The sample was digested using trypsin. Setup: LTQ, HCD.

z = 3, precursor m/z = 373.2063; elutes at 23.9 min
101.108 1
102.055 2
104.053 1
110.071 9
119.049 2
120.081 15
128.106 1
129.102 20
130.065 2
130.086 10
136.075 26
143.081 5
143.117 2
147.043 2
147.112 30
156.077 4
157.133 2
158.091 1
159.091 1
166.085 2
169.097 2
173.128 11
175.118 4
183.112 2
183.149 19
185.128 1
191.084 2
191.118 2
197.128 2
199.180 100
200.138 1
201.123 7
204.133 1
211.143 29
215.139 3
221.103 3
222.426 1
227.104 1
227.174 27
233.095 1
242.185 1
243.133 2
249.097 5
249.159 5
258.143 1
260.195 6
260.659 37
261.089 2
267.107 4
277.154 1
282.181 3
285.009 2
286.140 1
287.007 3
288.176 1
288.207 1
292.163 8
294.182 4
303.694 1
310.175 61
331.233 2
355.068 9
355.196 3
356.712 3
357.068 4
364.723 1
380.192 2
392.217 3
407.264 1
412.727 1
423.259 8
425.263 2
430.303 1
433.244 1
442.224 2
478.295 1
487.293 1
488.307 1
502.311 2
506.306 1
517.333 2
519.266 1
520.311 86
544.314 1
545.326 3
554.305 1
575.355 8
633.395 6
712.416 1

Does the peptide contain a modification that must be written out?
No, none.

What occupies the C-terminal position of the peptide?
K, that is, lysine.

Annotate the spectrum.
- 147.11: y1+
- 294.18: y2+
- 407.26: y3+
- 204.13: y3++
- 478.30: y4+
- 575.36: y5+
- 288.18: y5++
- 712.42: y6+
- 356.71: y6++
- 277.15: b2+
- 129.10: y1-H2O+
- 130.09: y1-NH3+
- 249.16: a2+
- 101.11: immonium K
- 102.06: immonium E
- 110.07: immonium H
- 120.08: immonium F
- 136.08: immonium Y

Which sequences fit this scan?
YIEHPALFK
Match confidence: 0.99
Not ruled out: none

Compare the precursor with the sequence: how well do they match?
Calc. m/z 373.2062, error +0.3 ppm.